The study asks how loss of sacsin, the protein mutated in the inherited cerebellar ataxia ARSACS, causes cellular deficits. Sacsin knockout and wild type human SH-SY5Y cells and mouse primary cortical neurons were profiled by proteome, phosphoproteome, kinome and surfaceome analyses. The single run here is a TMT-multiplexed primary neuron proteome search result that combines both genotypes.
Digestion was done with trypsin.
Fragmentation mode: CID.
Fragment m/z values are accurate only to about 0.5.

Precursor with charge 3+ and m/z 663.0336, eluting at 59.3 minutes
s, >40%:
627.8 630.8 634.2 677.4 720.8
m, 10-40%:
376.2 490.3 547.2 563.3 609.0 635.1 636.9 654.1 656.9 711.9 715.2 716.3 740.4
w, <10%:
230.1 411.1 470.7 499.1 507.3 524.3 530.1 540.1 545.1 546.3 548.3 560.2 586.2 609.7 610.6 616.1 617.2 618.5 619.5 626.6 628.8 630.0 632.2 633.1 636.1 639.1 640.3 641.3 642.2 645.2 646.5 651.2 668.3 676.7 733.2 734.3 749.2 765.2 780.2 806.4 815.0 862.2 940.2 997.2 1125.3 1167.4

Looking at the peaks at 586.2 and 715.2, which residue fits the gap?
The gap comes to 129.0. The residue that fits is glutamate (E), residue mass 129.0.

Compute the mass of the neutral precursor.
1986.079 Da = 3 × (m/z − 1.00728).

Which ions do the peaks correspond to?
ion	m/z
y1+ +K(+229.16)	376.2
y2+ +N	490.3
y3+ +G	547.2
y4+ +S	634.2
y5+ +V	733.2
y6+ +E	862.2
y8++ +GQ	524.3
y10++ +PQ	636.9
b4+	586.2
b5+ +E	715.2
b7+ +PQ	940.2
b7++	470.7
b8++ +G	499.1
b9++ +Q	563.3
b10++ +E	627.8
b11++ +V	677.4
b12++ +S	720.8
b13++ +G	749.2
b14++ +N	806.4
y3-NH3+	530.1
y4-NH3+	617.2
b12-H2O++	711.9
b13-H2O++	740.4
precursor-H2O+++	656.9
y3+ 13C	548.3
y4+ 13C	635.1
b5+ 13C	716.3
y5+ 13C	734.3

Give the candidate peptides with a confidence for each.
(+229.16)-VASVEPQGQEVSGNK(+229.16)
How sure: 99%

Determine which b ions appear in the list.
b4, b5, b7, b8, b9, b10, b11, b12, b13 and b14.

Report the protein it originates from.
Myomegalin (Pde4dip, Q80YT7), residues 843 to 857.

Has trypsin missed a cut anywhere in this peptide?
No.